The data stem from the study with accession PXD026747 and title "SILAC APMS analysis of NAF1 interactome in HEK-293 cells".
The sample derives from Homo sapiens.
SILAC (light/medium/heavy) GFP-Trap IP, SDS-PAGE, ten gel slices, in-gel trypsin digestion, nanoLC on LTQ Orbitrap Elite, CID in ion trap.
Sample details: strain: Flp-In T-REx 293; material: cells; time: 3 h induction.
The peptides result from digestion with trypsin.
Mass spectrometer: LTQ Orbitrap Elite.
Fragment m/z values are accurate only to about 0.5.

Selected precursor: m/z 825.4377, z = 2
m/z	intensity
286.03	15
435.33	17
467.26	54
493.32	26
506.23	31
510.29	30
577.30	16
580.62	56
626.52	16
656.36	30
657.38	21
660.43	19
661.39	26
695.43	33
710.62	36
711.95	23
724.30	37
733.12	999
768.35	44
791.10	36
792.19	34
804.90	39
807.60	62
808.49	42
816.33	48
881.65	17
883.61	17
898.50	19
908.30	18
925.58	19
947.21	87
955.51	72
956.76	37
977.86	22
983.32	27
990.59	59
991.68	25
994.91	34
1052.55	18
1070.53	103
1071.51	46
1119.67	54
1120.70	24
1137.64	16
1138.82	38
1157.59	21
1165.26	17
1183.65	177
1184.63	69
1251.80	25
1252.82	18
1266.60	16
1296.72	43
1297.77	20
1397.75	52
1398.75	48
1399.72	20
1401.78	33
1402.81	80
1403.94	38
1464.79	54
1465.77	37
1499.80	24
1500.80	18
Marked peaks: 493.32 (y4); 656.36 (y5); 955.51 (y8); 1070.53 (y9); 1183.65 (y10); 1296.72 (y11); 1464.79 (y13); 733.12 (y13(2+)); 467.26 (b5); 695.43 (b7); 1157.59 (b11); 1499.80 (b14); 1052.55 (y9-H2O); 1071.51 (y9 iso1); 1184.63 (y10 iso1); 1297.77 (y11 iso1); 1465.77 (y13 iso1); 1500.80 (b14 iso1)
Best hit: GQPAIIDGELYNEVK(+4.03) (0.99)
Modified residues: a SILAC label on K15
Error: -0.1 ppm
Share of listed intensity explained: 55%
Cleavages seen: 8 of 14
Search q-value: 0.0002
Source protein: Nuclear migration protein nudC (NUDC, Q9Y266)
Residues: 213-227
Precursor neutral mass: 1648.861 Da
Stretches of unproven order: G1-Q2, P3-A4, G8-L10, N12-V14